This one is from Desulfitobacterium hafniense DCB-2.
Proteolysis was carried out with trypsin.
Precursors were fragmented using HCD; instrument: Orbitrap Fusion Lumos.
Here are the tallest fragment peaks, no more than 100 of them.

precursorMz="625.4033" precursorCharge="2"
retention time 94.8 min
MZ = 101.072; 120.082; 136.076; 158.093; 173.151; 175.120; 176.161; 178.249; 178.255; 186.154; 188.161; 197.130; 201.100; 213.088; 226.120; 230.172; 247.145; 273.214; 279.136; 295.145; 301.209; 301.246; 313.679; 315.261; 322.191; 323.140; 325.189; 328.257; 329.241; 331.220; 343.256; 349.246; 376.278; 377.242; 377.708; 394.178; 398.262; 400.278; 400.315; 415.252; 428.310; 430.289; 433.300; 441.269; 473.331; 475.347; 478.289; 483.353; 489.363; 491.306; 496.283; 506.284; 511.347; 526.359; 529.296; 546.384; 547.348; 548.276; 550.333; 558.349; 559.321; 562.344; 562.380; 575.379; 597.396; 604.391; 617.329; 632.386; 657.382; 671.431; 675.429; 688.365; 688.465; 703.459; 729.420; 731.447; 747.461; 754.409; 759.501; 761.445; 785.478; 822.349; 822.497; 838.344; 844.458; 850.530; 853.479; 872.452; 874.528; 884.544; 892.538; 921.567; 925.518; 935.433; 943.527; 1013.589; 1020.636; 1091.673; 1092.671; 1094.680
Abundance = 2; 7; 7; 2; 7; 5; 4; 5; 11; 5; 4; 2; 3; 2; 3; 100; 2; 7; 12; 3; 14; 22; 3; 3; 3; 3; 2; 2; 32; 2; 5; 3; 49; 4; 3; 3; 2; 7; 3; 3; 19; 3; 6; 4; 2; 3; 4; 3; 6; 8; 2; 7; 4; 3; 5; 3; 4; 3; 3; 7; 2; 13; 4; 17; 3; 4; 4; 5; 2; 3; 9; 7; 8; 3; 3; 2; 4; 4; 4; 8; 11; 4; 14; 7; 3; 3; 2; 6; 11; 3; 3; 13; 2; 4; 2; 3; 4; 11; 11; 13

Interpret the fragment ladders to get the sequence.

Precursor: m/z 625.4033; charge: 2+; neutral mass: 1248.792 Da.

y series, C-terminal end first, starting from the mass of water plus a proton (19.018):
y1 376.278: +357.260 = K(+229.16)
y2 491.306: +115.028 = D
y3 562.344: +71.038 = A
y4 675.429: +113.085 = L/I
y5 822.497: +147.068 = F
y6 921.567: +99.070 = V
Subtracting the last y ion from MH+: 328.23 = V with the terminal +229.16

b series read N-terminus first; origin at a proton (1.007):
b1 329.241: +328.234 = V with the terminal +229.16
b2 428.310: +99.069 = V
b3 575.379: +147.069 = F
b4 688.465: +113.086 = L/I
b5 759.501: +71.036 = A
b6 874.528: +115.027 = D
Interval from the last b ion to the full peptide (MH+ less H2O): 357.26 = K(+229.16)

The match is the peptide (+229.16)-VVFLADK(+229.16). Its calculated mass is 1248.785 Da. These steps cannot tell L from I.

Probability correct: 0.99
Peaks accounted for: 230.17 intact tag | 376.28 y1 | 329.24 b1 | 301.25 a1 | 428.31 b2 | 575.38 b3 | 822.50 y5 | 562.34 y3 | 921.57 y6 | 874.53 b6 | 675.43 y4 | 491.31 y2 | 688.47 b4 | 120.08 immonium F | 759.50 b5 | 400.32 a2